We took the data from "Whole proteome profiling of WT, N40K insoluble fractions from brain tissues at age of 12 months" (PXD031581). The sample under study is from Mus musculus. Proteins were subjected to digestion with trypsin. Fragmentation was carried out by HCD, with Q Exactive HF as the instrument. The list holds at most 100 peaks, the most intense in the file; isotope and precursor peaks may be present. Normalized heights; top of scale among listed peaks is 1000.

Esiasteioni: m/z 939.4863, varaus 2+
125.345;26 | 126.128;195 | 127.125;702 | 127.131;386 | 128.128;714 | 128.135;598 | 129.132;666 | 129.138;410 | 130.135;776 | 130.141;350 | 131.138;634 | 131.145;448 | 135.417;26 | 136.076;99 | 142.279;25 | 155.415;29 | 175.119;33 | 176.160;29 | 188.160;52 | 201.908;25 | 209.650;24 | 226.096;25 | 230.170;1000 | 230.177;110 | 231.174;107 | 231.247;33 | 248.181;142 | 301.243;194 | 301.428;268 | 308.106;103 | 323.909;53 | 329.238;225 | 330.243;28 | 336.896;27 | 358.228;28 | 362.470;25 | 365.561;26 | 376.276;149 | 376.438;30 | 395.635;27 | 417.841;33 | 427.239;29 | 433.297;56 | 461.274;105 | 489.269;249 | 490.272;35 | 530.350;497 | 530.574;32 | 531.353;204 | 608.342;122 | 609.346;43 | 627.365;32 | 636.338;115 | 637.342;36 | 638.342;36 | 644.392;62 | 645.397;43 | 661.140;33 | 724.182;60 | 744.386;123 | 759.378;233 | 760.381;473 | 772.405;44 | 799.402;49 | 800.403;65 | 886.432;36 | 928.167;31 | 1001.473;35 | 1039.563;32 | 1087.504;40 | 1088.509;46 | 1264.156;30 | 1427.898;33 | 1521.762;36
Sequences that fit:
- (tmt)-VC(cam)FYSNSFNPGK(tmt) (confidence 0.99)
Chemical formula: C80[13C]8H130N18[15N]2O23S | Share of listed intensity explained: 79% | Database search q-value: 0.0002 | From protein: Protein-tyrosine kinase 2-beta (Ptk2b, Q9QVP9) | Precursor neutral mass: 1876.958 Da | Stretches of unproven order: N6-S7
Fragment matches: reporter = 126.13; reporter = 127.13; reporter = 127.13; reporter = 128.13; reporter = 128.14; reporter = 129.13; reporter = 129.14; reporter = 130.14; reporter = 130.14; reporter = 131.14; reporter = 131.15; immonium Y = 136.08; cleaved tag = 230.17; cleaved tag iso1 = 231.17; a1 = 301.24; b1 = 329.24; b1 iso1 = 330.24; y1 = 376.28; y2 = 433.30; a2 = 461.27; b2 = 489.27; b2 iso1 = 490.27; y3 = 530.35; y3 iso1 = 531.35; a3 = 608.34; a3 iso1 = 609.35; y4-17 = 627.37; b3 = 636.34; b3 iso1 = 637.34; y4 = 644.39; y4 iso1 = 645.40; b4 = 799.40; b5 = 886.43; b7 = 1087.50; b7 iso1 = 1088.51